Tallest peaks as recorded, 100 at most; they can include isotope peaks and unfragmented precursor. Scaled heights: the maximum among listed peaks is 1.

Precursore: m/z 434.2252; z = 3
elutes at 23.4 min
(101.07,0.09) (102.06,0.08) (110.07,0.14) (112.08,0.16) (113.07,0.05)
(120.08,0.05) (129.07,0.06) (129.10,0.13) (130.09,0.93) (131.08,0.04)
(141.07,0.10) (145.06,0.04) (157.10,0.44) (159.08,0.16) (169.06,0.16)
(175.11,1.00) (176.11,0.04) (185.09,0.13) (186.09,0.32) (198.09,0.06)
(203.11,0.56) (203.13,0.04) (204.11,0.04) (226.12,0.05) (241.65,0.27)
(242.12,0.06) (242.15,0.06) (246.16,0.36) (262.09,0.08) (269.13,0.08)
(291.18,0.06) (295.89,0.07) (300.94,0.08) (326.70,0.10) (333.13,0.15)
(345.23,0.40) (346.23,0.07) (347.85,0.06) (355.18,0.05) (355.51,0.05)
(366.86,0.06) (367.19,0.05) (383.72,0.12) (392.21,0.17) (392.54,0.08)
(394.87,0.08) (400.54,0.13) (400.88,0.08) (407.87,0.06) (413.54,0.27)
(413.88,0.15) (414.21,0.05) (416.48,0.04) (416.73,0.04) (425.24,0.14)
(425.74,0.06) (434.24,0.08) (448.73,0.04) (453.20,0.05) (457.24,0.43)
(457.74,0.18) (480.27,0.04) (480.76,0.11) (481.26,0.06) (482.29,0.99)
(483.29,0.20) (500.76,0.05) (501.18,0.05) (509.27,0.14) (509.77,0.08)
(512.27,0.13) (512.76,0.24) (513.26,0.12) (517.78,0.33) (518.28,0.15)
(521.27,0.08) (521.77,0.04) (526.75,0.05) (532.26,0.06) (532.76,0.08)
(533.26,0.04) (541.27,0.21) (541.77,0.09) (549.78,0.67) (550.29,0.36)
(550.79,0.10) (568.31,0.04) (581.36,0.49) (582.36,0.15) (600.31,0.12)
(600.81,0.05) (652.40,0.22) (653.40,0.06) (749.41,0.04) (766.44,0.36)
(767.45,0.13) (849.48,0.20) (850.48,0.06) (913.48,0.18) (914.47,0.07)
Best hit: TTGQM[Oxidation]NAVHVAR
Chance of being right: 99%
Modified residues: oxidation on M5 | Theoretical neutral mass: 1299.6354 Da | Mass error: +14.1 ppm
Peaks accounted for:
ion	m/z
imm Q	101.07
imm H	110.07
internal TG-CO	131.08
internal TG-H2O	141.07
internal TG	159.08
a2	175.11
a2 iso1	176.11
b2-H2O	185.09
internal GQ	186.09
b2	203.11
b2 iso1	204.11
y4(2+)	241.65
b3-H2O	242.12
y4(2+) iso1	242.15
y2	246.16
internal M[Oxidation]N	262.09
y5(2+)	291.18
y6(2+)	326.70
internal GQM[Oxidation]	333.13
y3	345.23
y3 iso1	346.23
y9(3+)	347.85
y10(3+)	366.86
y10(3+) iso1	367.19
y7(2+)	383.72
y11(3+)	400.54
y11(3+) iso1	400.88
y8-CH4SO(2+)	425.24
y8-CH4SO(2+) iso1	425.74
y8-NH3(2+)	448.73
y8(2+)	457.24
y8(2+) iso1	457.74
y4	482.29
y4 iso1	483.29
y9-NH3(2+)	512.76
y10-CH4SO(2+)	517.78
y10-CH4SO(2+) iso1	518.28
y9(2+)	521.27
y9(2+) iso1	521.77
y10-NH3(2+)	541.27
y10-NH3(2+) iso1	541.77
y10(2+)	549.78
y10(2+) iso1	550.29
y10(2+) iso2	550.79
y11-CH4SO(2+)	568.31
y5	581.36
y5 iso1	582.36
y11(2+)	600.31
y6	652.40
y6 iso1	653.40
y7-NH3	749.41
y7	766.44
y7 iso1	767.45
y8-CH4SO	849.48
y8	913.48
y8 iso1	914.47

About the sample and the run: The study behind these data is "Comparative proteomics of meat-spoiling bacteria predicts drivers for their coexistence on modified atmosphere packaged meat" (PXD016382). Experimental condition: material: bacterial cells; medium: meat simulation medium; time: exponential growth phase. The protease used was trypsin. The fragmentation method was HCD, and the measurements were made on Q Exactive HF-X.